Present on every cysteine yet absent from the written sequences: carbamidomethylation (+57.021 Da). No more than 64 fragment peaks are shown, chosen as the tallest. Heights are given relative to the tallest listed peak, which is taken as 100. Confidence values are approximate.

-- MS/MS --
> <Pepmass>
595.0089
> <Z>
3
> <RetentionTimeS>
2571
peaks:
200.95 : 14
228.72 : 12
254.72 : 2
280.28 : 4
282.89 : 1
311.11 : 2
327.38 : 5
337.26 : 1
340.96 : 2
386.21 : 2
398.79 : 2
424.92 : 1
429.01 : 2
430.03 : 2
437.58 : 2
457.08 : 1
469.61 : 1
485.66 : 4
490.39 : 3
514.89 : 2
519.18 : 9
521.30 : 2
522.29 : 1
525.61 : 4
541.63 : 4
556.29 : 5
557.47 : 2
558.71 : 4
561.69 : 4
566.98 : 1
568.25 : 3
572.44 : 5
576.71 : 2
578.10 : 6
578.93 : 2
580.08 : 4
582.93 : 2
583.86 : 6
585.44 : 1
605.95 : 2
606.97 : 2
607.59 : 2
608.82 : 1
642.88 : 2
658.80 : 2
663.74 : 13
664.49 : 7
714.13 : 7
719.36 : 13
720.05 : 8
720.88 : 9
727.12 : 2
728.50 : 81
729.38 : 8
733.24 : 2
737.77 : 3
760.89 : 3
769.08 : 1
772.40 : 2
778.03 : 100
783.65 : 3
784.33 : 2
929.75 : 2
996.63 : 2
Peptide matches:
1) DLVENAIQIVEKQKR - 99%
Chemical formula: C77H135N23O25
Precursor error: +2.8 ppm
Bonds covered: 6 of 14
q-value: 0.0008
Organism: Trichococcus patagoniensis
Residues whose order the peaks leave open: D1-L2, A6-I7, Q8-E11, K12-R15
Ion assignments:
m/z 778.03: y13++
m/z 728.50: y12++
m/z 200.95: a2
m/z 663.74: y11++
m/z 719.36: y12-H2O++
m/z 519.18: y13+++
m/z 280.28: y4++
m/z 514.89: y8++
m/z 606.97: y10++

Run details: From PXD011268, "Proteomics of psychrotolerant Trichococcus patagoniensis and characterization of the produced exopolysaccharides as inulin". The biological material was derived from Trichococcus patagoniensis. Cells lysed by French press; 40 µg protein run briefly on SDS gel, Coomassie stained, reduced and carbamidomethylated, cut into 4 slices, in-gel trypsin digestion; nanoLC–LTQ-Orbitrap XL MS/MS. The sample: strain: DSM 18806T; material: cells; treatment: growth at 30 °C; extract: French press lysate, in-gel tryptic digest; fraction: gel slice b. The enzyme used for digestion was trypsin. Fragmentation used: CID. Fragment m/z values are accurate only to about 0.5.